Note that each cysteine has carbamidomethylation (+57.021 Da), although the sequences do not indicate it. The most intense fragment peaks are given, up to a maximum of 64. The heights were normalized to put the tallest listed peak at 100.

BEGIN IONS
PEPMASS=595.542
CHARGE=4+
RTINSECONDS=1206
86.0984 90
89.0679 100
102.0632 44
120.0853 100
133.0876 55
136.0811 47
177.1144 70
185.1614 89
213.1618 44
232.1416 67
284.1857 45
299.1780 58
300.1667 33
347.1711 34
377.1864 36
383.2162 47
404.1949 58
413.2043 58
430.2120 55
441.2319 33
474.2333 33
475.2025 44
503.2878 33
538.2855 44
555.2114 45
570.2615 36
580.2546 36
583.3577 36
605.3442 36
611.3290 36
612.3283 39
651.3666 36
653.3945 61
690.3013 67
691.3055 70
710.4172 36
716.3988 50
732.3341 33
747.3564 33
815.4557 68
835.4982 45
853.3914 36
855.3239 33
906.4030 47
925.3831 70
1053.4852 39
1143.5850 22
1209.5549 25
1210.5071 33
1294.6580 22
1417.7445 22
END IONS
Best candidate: LVAAINAVTSETGVEAYTDQNGR
Estimated probability: 0.90
Alternatives: none close
Mods: none
Calculated mass: 2378.1714 Da
Cleavages seen: 6 of 22
Measured neutral mass: 2378.139 Da
Stretches of unproven order: L1-V2, A3-A7, V8-T12, G13-A16, Y17-D19, Q20-N21, G22-R23
Annotation:
86.0984	Imm-L/I
185.1614	a2
213.1618	b2
232.1416	y2
474.2333	y4
653.3945	b7
835.4982	b9-H2O
853.3914	y7
906.4030	y8-H2O
1209.5549	y11

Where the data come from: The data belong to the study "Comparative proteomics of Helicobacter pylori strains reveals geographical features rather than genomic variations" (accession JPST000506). Sample details: organism: Helicobacter pylori. Protein cleavage by trypsin.